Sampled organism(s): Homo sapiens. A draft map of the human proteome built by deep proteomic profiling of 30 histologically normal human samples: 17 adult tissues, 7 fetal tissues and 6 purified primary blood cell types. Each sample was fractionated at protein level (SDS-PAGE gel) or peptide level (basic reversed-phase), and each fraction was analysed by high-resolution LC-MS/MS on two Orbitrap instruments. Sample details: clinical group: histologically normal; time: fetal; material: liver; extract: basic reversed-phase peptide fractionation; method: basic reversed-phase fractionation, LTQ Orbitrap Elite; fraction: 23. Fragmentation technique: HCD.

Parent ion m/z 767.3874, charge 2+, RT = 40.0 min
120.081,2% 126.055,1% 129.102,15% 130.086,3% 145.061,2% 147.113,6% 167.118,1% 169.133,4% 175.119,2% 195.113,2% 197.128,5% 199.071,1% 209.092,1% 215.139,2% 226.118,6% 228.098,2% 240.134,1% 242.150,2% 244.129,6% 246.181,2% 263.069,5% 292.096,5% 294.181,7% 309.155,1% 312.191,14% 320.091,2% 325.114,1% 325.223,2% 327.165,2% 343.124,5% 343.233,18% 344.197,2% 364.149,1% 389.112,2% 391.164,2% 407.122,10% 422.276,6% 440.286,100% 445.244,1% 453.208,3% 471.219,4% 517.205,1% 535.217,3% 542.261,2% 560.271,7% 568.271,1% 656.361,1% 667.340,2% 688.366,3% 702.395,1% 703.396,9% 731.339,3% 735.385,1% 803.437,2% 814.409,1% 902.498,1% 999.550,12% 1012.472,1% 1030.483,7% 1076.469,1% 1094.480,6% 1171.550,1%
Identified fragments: y1 (147.113); y2 (246.181); y3 (343.233); y4 (440.286); y6 (656.361); y8 (902.498); y9 (999.550); b2 (145.061); b3 (292.096); b4 (407.122); b5 (535.217); b7 (731.339); b10 (1094.480); y1-H2O (129.102); y1-NH3 (130.086); y3-H2O (325.223); y4-H2O (422.276); b3-CH4SO (228.098); b4-CH4SO (343.124); b4-H2O (389.112); b5-CH4SO (471.219); b5-H2O (517.205); b6-CH4SO (568.271); b7-CH4SO (667.340); b8-CH4SO (814.409); b10-CH4SO (1030.483); b10-H2O (1076.469); precursor-CH4SO++ (735.385); int. PP-CO (167.118); int. PV-CO (169.133); int. PP (195.113); int. PV (197.128); int. DK (244.129); int. M(ox)D (263.069); int. PPV (294.181); int. GM(ox)D (320.091); int. PVF (344.197); int. FTD (364.149); int. M(ox)DK (391.164); int. PVFT (445.244); int. PVFTD (560.271); immonium F (120.081)
Putative IDs:
- SGM(ox)DKPVFTDPPVK - 99%
PTMs: oxidation on M3
Elemental formula: C68H108N16O22S
Theoretical neutral mass: 1532.7545 Da
Mass error: +3.8 ppm
Intensity explained: 83%
Backbone bonds with an ion: 11 of 13
Protein match: Peptidyl-prolyl cis-trans isomerase NIMA-interacting 4 (PIN4, Q9Y237)
Residues: 104-117
Taxon: Homo sapiens